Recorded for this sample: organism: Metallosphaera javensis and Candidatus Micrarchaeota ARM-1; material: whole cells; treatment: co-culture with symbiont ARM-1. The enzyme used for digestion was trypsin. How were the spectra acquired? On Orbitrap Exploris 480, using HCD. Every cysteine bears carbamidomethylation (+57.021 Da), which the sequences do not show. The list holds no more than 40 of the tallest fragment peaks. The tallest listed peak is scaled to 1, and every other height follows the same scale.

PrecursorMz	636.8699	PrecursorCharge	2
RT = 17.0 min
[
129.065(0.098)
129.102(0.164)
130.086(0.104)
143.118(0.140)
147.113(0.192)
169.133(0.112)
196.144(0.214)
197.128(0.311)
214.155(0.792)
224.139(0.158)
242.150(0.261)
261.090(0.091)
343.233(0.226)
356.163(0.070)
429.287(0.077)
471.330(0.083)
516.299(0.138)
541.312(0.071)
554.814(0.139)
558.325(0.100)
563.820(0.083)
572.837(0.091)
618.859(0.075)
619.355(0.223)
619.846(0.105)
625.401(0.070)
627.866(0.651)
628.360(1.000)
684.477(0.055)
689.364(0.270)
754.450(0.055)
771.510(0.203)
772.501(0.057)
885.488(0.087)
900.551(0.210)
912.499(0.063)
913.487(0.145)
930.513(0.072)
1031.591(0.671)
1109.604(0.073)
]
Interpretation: QIMESAK(me)KPVK
Confidence: 0.85
Modified residues: methylation on K7; Chemical formula: C56H101N15O16S; Calculated mass: 1271.7271 Da; Precursor mass error: -1.5 ppm; Bond coverage: 8 of 10; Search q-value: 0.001; Measured neutral mass: 1271.725 Da; Residues the ladder does not order: A6-K7, P9-V10
Peak assignments: precursor-NH3 2+ (628.360), a2 (214.155), y9 (1031.591), precursor-H2O 2+ (627.866), internal-PV (197.128), b2 (242.150), y3 (343.233), y8 (900.551), y7 (771.510), y1 (147.113), y1-H2O (129.102), b2-H2O (224.139), b8-NH3 (913.487), b10-H2O 2+ (554.814), y9 2+ (516.299), internal-PV-CO (169.133), y1-NH3 (130.086), internal-ME (261.090), y10 2+ (572.837), y4 (471.330), b10 2+ (563.820), b10-NH3 (1109.604), b8 (930.513), b3-NH3 (356.163), b8-H2O (912.499), y6 (684.477)